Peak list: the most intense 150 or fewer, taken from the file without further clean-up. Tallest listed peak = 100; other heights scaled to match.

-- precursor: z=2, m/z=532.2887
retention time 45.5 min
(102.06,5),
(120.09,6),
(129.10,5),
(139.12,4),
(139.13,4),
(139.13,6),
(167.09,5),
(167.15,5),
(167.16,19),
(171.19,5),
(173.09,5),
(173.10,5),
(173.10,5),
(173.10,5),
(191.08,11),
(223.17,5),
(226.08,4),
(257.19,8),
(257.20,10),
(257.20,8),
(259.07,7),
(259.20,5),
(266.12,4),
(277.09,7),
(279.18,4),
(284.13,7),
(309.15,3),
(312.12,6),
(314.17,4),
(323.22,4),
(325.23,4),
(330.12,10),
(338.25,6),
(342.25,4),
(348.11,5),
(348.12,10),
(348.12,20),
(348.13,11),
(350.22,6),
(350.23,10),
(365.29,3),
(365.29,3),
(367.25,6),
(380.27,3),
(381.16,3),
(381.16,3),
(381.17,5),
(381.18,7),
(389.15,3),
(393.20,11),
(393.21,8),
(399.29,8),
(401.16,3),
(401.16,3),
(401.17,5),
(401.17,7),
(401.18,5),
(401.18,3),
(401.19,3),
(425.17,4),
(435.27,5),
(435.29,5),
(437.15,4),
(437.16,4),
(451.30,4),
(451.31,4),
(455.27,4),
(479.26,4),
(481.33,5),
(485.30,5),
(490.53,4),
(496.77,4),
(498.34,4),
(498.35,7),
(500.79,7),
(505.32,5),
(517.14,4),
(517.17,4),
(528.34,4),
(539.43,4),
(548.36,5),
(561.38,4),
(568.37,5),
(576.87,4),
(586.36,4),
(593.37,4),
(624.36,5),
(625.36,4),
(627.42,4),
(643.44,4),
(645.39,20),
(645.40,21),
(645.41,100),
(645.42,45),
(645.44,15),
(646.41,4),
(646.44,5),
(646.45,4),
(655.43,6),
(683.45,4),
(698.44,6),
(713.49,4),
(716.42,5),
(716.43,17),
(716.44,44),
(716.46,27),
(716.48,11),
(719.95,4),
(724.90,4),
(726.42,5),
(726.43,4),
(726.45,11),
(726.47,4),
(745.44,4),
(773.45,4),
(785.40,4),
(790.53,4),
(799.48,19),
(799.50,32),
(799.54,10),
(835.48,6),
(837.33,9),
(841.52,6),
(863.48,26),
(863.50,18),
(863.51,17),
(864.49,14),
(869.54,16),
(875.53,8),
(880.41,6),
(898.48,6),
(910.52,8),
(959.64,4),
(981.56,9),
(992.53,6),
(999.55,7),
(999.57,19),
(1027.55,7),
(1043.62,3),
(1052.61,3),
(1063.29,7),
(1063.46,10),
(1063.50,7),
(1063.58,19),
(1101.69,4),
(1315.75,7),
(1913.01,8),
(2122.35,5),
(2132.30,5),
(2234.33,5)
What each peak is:
mz,ion
173.09,a2+
279.18,y2+
330.12,b3-H2O+
348.12,b3+
348.12,EM(+15.99)A internal
393.20,b7++
435.27,y3+
496.77,y8++
548.36,y4+
645.41,y5+
716.44,y6+
785.40,b7+
863.48,y7+
864.49,y7+ 13C
898.48,b8+
992.53,y8+
Assignment: AEM(+15.99)APIRIF (0.99)
Elemental formula: C48H78N12O13S
Backbone bonds with an ion: 8 of 8
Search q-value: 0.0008
Protein match: Polycomb protein SCMH1 (SCMH1, Q96GD3)
Organism: Homo sapiens
Precursor neutral mass: 1062.563 Da

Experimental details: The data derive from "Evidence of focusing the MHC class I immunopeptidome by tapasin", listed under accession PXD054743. This sample is of Homo sapiens origin. Sample conditions: strain: LCL 721.220; material: B-lymphoblast cell line; genotype: HLA-B*44:02 with tapasin; extract: MHC class I immunoaffinity purified peptides, acid eluted; fraction: 7. Note that the peptides were measured with no protease digestion. Source instrument: TripleTOF 5600.